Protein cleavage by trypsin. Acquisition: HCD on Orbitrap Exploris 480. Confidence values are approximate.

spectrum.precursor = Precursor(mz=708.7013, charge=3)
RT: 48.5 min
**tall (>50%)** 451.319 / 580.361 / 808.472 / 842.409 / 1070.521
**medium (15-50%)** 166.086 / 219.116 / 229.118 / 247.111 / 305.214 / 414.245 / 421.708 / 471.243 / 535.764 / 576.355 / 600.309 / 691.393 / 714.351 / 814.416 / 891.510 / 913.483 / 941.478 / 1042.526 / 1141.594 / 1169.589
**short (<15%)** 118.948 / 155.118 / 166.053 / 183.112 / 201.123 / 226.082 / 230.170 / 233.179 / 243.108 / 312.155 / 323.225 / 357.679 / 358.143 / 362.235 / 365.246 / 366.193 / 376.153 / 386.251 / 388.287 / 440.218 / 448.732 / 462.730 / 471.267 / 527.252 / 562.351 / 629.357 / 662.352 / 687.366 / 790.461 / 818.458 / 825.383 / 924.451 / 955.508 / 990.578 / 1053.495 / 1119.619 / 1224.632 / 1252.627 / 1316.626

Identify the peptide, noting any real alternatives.
RGSIGENQVEVM(+15.99)VEEK(+304.21)
Certainty: firm, 99%
Not ruled out: none found

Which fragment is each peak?
  183.112 int. SI-H2O
  201.123 int. SI
  219.116 int. VM(+15.99)-CO
  229.118 int. VE
  243.108 int. NQ
  247.111 int. VM(+15.99)
  305.214 whole tag
  357.679 b7++
  358.143 int. EVM(+15.99)-H2O
  376.153 int. EVM(+15.99)
  386.251 a4
  414.245 b4
  421.708 b8++
  451.319 y1
  462.730 b9-NH3++
  471.243 b9++
  471.267 b5
  527.252 b10-NH3++
  535.764 b10++
  562.351 y2-H2O
  580.361 y2
  600.309 b6
  687.366 precursor-CH4SO+++
  691.393 y3-H2O
  714.351 b7
  790.461 y4-H2O
  808.472 y4
  814.416 a8
  825.383 b8-NH3
  842.409 b8
  891.510 y5-CH4SO
  913.483 a9
  924.451 b9-NH3
  941.478 b9
  955.508 y5
  990.578 y6-CH4SO
  1042.526 a10
  1053.495 b10-NH3
  1070.521 b10
  1119.619 y7-CH4SO
  1141.594 a11
  1169.589 b11
  1252.627 b12-CH4SO
  1316.626 b12